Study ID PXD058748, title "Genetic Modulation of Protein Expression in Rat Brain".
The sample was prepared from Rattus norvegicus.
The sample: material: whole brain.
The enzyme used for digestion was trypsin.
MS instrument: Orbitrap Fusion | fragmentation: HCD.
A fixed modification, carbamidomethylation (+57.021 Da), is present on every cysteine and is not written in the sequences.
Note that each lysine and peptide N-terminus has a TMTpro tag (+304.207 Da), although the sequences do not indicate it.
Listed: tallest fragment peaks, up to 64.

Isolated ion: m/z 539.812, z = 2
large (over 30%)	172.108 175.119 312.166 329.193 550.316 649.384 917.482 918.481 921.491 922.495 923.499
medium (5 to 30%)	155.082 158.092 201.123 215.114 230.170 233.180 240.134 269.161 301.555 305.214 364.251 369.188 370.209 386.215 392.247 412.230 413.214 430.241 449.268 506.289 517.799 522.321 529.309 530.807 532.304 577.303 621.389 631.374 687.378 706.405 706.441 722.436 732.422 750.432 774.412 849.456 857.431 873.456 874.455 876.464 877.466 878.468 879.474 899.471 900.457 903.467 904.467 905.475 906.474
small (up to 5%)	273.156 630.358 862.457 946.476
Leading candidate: SGTVTPGR
Conf.: 0.99
Formula: C39[13C]7H80N12[15N]2O15; Intensity explained: 41%; Backbone bonds with an ion: 6 of 7; Observed mass: 1077.609 Da
Identified fragments: 175.12 y1+, 329.19 y3+, 430.24 y4+, 529.31 y5+, 630.36 y6+, 687.38 y7+, 392.25 b1+, 449.27 b2+, 550.32 b3+, 649.38 b4+, 750.43 b5+, 158.09 y1-NH3+, 215.11 y2-NH3+, 312.17 y3-NH3+, 412.23 y4-H2O+, 413.21 y4-NH3+, 532.30 b3-H2O+, 631.37 b4-H2O+, 732.42 b5-H2O+, 364.25 a1+, 522.32 a3+, 621.39 a4+, 722.44 a5+, 530.81 precursor-H2O++, 305.21 tag ion